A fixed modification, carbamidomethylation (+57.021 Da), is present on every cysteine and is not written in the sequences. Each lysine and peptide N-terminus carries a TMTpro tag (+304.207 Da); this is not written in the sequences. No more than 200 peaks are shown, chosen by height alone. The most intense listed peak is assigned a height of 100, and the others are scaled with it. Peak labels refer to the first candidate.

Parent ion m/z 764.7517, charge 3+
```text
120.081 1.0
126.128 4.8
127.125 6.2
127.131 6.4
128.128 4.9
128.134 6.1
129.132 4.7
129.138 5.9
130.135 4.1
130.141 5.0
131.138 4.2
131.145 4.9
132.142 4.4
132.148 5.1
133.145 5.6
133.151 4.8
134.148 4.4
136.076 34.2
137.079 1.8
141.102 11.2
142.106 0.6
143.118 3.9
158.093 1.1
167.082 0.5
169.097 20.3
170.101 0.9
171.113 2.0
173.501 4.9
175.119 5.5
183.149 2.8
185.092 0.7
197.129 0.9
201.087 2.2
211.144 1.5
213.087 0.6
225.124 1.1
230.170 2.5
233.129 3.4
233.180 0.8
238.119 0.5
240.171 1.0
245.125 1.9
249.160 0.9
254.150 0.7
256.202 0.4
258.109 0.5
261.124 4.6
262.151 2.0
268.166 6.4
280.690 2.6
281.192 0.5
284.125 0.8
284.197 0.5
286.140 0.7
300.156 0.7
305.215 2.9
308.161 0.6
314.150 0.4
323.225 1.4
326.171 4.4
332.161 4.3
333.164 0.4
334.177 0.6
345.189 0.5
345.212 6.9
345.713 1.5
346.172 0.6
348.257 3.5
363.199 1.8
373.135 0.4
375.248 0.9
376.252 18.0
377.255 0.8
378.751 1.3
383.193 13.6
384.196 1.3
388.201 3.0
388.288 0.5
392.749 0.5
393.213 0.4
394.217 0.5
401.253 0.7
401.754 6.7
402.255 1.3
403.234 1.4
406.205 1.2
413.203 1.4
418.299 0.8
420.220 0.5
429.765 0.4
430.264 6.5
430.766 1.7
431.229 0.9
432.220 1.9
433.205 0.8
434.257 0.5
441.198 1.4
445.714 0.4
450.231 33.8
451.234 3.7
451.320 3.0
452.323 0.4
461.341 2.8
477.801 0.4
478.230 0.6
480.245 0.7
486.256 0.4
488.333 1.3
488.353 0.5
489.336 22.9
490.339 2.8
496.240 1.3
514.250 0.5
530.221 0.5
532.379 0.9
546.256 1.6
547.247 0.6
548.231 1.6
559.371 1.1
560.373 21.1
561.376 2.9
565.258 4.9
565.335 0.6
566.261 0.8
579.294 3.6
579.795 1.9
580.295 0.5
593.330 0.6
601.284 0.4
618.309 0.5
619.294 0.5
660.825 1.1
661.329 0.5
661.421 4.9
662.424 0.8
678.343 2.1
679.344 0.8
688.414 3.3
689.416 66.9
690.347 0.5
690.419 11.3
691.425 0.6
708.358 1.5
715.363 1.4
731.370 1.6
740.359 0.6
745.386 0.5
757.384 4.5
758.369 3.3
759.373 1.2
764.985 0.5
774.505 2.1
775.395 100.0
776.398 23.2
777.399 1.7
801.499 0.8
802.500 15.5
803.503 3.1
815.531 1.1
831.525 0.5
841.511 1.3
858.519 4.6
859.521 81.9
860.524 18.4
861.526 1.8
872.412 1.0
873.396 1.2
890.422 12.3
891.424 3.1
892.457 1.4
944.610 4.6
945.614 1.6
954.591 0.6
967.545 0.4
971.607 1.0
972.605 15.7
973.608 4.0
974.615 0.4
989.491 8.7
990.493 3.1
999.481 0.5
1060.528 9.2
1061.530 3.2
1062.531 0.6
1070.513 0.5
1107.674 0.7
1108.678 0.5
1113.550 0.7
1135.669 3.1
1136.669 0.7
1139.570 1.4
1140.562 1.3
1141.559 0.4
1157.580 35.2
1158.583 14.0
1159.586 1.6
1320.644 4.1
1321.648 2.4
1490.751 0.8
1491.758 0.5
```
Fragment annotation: [(175.119, "y1"), (262.151, "y2"), (363.199, "y3"), (450.231, "y4"), (565.258, "y5"), (678.343, "y6"), (775.395, "y7"), (388.201, "y7(2+)"), (890.422, "y8"), (445.714, "y8(2+)"), (989.491, "y9"), (1060.528, "y10"), (1157.580, "y11"), (579.294, "y11(2+)"), (1320.644, "y12"), (660.825, "y12(2+)"), (1490.751, "y14"), (376.252, "b1"), (489.336, "b2"), (560.373, "b3"), (689.416, "b4"), (802.500, "b5"), (859.521, "b6"), (972.605, "b7"), (1135.669, "b8"), (158.093, "y1-NH3"), (245.125, "y2-NH3"), (345.189, "y3-H2O"), (346.172, "y3-NH3"), (432.220, "y4-H2O"), (433.205, "y4-NH3"), (547.247, "y5-H2O"), (548.231, "y5-NH3"), (757.384, "y7-H2O"), (758.369, "y7-NH3"), (872.412, "y8-H2O"), (873.396, "y8-NH3"), (1139.570, "y11-H2O"), (708.358, "y13-H2O(2+)"), (841.511, "b6-H2O"), (954.591, "b7-H2O"), (348.257, "a1"), (461.341, "a2"), (532.379, "a3"), (661.421, "a4"), (774.505, "a5"), (831.525, "a6"), (944.610, "a7"), (1107.674, "a8"), (141.102, "int. PA-CO"), (143.118, "int. LG-CO"), (169.097, "int. PA"), (171.113, "int. LG"), (183.149, "int. PL-CO"), (185.092, "int. DP-CO"), (201.087, "int. AE"), (211.144, "int. PL"), (213.087, "int. DP"), (233.129, "int. YP-CO"), (261.124, "int. YP"), (268.166, "int. PAV"), (284.197, "int. LGI"), (286.140, "int. AVD"), (300.156, "int. ELG"), (326.171, "int. DPL"), (332.161, "int. YPA"), (334.177, "int. GIY"), (383.193, "int. PAVD"), (413.203, "int. PLDS"), (431.229, "int. GIYP"), (441.198, "int. DPLD"), (480.245, "int. PAVDP"), (514.250, "int. PLDST"), (593.330, "int. PAVDPL"), (601.284, "int. PLDSTS"), (136.076, "Imm-Y"), (305.215, "cleaved tag"), (126.128, "reporter ion"), (127.125, "reporter ion"), (127.131, "reporter ion"), (128.128, "reporter ion"), (128.134, "reporter ion"), (129.132, "reporter ion"), (129.138, "reporter ion"), (130.135, "reporter ion"), (130.141, "reporter ion"), (131.138, "reporter ion"), (131.145, "reporter ion"), (132.142, "reporter ion"), (132.148, "reporter ion"), (133.145, "reporter ion"), (133.151, "reporter ion"), (134.148, "reporter ion"), (137.079, "Imm-Y iso1"), (142.106, "int. PA-CO iso1"), (170.101, "int. PA iso1"), (333.164, "int. YPA iso1"), (377.255, "b1 iso1"), (384.196, "int. PAVD iso1"), (451.234, "y4 iso1"), (490.339, "b2 iso1"), (561.376, "b3 iso1"), (566.261, "y5 iso1"), (579.795, "y11(2+) iso1"), (580.295, "y11(2+) iso2"), (661.329, "y12(2+) iso1"), (662.424, "a4 iso1"), (679.344, "y6 iso1"), (690.419, "b4 iso1"), (691.425, "b4 iso2"), (759.373, "y7-NH3 iso1"), (776.398, "y7 iso1"), (777.399, "y7 iso2"), (803.503, "b5 iso1"), (860.524, "b6 iso1"), (861.526, "b6 iso2"), (891.424, "y8 iso1"), (945.614, "a7 iso1"), (973.608, "b7 iso1"), (974.615, "b7 iso2"), (990.493, "y9 iso1"), (1061.530, "y10 iso1"), (1062.531, "y10 iso2"), (1108.678, "a8 iso1"), (1136.669, "b8 iso1"), (1158.583, "y11 iso1"), (1159.586, "y11 iso2"), (1321.648, "y12 iso1"), (1491.758, "y14 iso1")]
ID: AIAELGIYPAVDPLDSTSR
Confidence in the match: 0.99
Modified residues: only the fixed ones; Formula: C96[13C]7H167N23[15N]2O33; Monoisotopic mass: 2291.2334 Da; Error: -0.0 ppm; Explained intensity: 90%; Cleavages seen: 18 of 18; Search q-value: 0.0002

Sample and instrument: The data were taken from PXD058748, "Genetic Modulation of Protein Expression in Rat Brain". Sample species: Rattus norvegicus. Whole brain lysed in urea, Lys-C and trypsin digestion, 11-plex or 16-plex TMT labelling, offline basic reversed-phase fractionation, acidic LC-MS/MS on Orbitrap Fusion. Conditions of this sample: material: whole brain. Digest: trypsin. Peptides were fragmented with HCD and the spectra were recorded on Orbitrap Fusion.